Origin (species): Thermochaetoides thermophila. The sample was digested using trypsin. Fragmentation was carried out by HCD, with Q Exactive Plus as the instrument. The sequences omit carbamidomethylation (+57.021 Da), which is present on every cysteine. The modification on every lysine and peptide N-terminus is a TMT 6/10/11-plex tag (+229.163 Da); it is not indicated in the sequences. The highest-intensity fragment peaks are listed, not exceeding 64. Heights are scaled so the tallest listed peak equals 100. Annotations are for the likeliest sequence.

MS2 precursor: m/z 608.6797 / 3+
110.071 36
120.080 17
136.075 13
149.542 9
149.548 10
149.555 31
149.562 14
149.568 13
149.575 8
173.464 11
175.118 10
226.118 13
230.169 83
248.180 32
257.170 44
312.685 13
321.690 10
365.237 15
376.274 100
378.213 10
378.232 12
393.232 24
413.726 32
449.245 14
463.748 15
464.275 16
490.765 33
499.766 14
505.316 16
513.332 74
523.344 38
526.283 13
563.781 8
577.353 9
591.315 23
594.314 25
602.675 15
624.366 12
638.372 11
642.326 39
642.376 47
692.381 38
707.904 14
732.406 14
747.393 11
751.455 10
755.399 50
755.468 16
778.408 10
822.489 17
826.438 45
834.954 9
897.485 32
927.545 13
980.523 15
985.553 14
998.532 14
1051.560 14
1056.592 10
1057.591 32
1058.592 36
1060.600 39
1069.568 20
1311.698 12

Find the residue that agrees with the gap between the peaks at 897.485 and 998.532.
The difference is 101.047, which corresponds to threonine (T), residue mass 101.048.

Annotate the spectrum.
y1 = 376.274, y2 = 513.332, y2++ = 257.170, y3 = 642.376, y3++ = 321.690, y4++ = 378.232, y6 = 927.545, y6++ = 464.275, b4 = 642.326, b7 = 897.485, b8 = 998.532, b9 = 1069.568, b11 = 1311.698, y3-H2O = 624.366, y3-H2O++ = 312.685, b8-H2O = 980.523, b9-H2O = 1051.560, prec-H2O+++ = 602.675, Imm-H = 110.071, intact tag = 230.169

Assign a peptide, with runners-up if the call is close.
PAEDLAATALEHK [0.99]

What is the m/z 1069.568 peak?
m/z 1069.568 is assigned as b9, that is, the first 9 residues (PAEDLAATA), charge 1+.

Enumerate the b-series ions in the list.
b4, b7, b8, b9 and b11.

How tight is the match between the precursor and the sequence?
Error -1.2 ppm vs. calculated m/z 608.6804.

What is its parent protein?
Branched-chain-amino-acid aminotransferase (CTHT_0062930, G0SE93, Chaetomium thermophilum), residues 7 to 19.